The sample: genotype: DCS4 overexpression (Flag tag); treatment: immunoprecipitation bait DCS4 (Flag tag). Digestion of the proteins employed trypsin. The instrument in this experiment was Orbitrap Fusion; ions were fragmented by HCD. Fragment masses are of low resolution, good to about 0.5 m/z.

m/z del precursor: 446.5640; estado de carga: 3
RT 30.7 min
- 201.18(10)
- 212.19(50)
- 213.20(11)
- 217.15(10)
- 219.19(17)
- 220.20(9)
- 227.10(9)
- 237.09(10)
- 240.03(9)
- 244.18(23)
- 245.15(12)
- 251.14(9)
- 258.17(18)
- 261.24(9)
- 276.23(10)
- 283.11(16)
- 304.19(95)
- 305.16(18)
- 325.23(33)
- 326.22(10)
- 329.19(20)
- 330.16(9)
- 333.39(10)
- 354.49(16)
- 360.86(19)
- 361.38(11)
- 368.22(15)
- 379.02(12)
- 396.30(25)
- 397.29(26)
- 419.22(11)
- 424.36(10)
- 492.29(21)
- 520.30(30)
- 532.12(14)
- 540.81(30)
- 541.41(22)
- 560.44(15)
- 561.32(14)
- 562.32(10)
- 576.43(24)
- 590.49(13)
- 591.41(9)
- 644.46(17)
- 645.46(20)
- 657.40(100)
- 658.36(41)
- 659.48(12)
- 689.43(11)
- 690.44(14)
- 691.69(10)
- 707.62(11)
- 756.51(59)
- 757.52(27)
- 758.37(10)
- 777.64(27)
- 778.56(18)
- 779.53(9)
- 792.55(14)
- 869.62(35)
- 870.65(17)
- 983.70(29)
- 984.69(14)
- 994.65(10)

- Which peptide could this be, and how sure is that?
  SVAPNLVHTDER (secure, 99%)

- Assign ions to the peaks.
  657.40 y5, 304.19 y2, 756.51 y6, 658.36 y5 isotope, 869.62 y7, 520.30 y4, 540.81 y9^2, 983.70 y8, 757.52 y6 isotope, 576.43 y10^2, 492.29 y8^2, 258.17 b3, 870.65 y7 isotope, 984.69 y8 isotope, 379.02 y6^2, 419.22 y3

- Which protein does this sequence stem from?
  NADH dehydrogenase [ubiquinone] iron-sulfur protein 1, mitochondrial (EMB1467, Q9FGI6), residues 682 to 693; number of other genes with the same peptide: 4.

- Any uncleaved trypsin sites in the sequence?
  Missed sites: 0.